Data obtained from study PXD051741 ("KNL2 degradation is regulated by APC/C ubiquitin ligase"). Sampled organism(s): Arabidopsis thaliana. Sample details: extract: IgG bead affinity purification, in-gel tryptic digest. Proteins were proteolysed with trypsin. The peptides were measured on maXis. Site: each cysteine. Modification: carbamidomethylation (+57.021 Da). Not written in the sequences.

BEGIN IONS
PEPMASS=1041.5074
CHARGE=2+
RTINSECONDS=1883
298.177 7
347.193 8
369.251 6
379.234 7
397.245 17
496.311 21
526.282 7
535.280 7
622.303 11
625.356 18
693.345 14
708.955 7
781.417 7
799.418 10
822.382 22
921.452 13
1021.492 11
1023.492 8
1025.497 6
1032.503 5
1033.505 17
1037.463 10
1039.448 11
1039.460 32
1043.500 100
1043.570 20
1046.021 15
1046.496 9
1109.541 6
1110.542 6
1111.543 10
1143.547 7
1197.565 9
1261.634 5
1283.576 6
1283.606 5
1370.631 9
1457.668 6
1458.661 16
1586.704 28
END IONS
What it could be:
1. VPTVVESSSSSTVEASTSAEK: 99%
Modified residues: none; Elemental formula: C85H144N22O38; Calculated monoisotopic mass: 2081.0012 Da; Intensity explained: 45%; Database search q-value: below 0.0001; Protein: RNA helicase (AXX17_At3g47510, A0A178VC43); Position in protein: 8-28; Species: Arabidopsis thaliana; Precursor neutral mass: 2081.000 Da; Order not fixed by the main ion series: V1-T3, S11-T12, T17-S18, A19-K21
Peak labels: 298.177: b(3); 347.193: y(3); 369.251: a(4); 379.234: b(4)-H2O; 397.245: b(4); 496.311: b(5); 535.280: y(5); 622.303: y(6); 625.356: b(6); 693.345: y(7); 781.417: b(8)-H2O; 799.418: b(8); 822.382: y(8); 921.452: y(9); 1032.503: p-H2O++; 1109.541: y(11); 1110.542: y(11) isotope; 1143.547: b(12)-H2O; 1283.606: y(13); 1370.631: y(14); 1457.668: y(15); 1586.704: y(16)